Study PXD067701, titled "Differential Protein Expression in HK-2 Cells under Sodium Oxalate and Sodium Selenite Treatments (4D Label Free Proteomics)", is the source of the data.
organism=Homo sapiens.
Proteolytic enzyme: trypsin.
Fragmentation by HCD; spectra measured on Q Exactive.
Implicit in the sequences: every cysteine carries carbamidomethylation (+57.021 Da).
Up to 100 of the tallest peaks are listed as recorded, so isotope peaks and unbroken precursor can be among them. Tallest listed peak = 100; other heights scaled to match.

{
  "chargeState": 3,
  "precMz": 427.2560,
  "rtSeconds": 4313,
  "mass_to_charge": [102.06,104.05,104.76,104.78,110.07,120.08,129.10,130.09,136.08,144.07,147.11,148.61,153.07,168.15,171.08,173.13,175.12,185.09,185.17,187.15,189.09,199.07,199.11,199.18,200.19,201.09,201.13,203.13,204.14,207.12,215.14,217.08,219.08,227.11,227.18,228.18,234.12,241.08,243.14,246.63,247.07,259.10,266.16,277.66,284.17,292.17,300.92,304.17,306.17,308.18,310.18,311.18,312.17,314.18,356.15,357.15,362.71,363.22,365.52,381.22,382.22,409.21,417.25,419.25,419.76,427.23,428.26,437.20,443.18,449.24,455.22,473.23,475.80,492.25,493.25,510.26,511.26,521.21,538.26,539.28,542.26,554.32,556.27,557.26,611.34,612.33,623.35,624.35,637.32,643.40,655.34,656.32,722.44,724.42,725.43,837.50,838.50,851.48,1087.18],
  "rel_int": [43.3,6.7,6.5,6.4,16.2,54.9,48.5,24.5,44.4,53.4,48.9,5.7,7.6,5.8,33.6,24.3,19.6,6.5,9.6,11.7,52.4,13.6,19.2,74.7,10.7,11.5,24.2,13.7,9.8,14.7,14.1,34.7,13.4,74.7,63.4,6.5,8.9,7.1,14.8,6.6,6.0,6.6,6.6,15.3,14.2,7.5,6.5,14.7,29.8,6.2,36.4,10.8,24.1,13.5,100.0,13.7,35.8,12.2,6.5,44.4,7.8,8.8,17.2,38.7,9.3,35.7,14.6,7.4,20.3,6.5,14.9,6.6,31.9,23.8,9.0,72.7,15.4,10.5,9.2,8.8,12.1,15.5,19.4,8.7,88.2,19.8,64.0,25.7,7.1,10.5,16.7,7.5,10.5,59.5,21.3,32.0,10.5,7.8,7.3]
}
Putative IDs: {"DTLLLIGHLER": "firm"}
Modifications: none; Chemical formula: C57H98N16O17; Calculated monoisotopic mass: 1278.7296 Da; Intensity explained: 27%; Species: Homo sapiens; Measured neutral mass: 1278.746 Da; Peptide ends: one end was not made by the enzyme; Order taken from the database: D1-T2
Peak annotations:
611.34	y5
724.42	y6
189.09	a2
102.06	immonium E
419.25	y7 2+
362.71	y6 2+
217.08	b2
837.50	y7
475.80	y8 2+
306.17	y5 2+
175.12	y1
417.25	y3
110.07	immonium H
554.32	y4
277.66	y4 2+
304.17	y2
199.07	b2-H2O
363.22	y6 2+ M+1
838.50	y7 M+1
419.76	y7 2+ M+1
308.18	int(IGH)